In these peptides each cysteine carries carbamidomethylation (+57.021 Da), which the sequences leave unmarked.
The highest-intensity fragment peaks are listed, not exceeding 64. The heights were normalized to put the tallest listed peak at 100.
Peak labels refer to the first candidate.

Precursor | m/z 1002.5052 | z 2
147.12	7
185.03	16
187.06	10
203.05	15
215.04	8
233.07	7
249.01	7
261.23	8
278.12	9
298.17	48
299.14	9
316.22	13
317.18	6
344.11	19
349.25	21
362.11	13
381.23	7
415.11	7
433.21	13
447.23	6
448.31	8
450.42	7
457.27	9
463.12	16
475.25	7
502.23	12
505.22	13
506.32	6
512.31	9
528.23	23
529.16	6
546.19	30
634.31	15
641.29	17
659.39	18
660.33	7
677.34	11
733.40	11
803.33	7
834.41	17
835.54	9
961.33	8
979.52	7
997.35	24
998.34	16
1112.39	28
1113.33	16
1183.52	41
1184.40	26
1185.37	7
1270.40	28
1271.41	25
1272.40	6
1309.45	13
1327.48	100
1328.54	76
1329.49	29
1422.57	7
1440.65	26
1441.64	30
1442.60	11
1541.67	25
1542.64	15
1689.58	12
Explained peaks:
mz,ion
147.12,y1
185.03,b2-H2O
203.05,b2
278.12,y2
298.17,b3-H2O
316.22,b3
349.25,y3
448.31,y4
463.12,b4
505.22,y5
546.19,b5-H2O
634.31,y6
659.39,b6-H2O
660.33,b6-H2O 13C
677.34,b6
733.40,y7
803.33,b8-H2O
834.41,y8
835.54,y8 13C
997.35,y9
998.34,y9 13C
1112.39,y10
1113.33,y10 13C
1183.52,y11
1184.40,y11 13C
1270.40,y12
1309.45,y13-H2O
1327.48,y13
1328.54,y13 13C
1422.57,y14-H2O
1440.65,y14
1441.64,y14 13C
1541.67,y15
1542.64,y15 13C
Proposed peptide: TTIFTLGSADYTVEGVAMK
Chance of being right: 0.99
Mods: none
Cleavages seen: 17 of 18
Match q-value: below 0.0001
Residues the ladder does not order: none

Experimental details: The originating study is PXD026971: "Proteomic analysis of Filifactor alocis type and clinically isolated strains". The sample was sourced from Filifactor alocis. The sample: material: cells; medium: fastidious anaerobe agar; time: 3 days; extract: tryptic digest (PreOmics iST). Protein digestion was performed with trypsin. For these measurements the instrument was Orbitrap Fusion and fragmentation was done by HCD. MS2 resolution: low (0.5 m/z tolerance).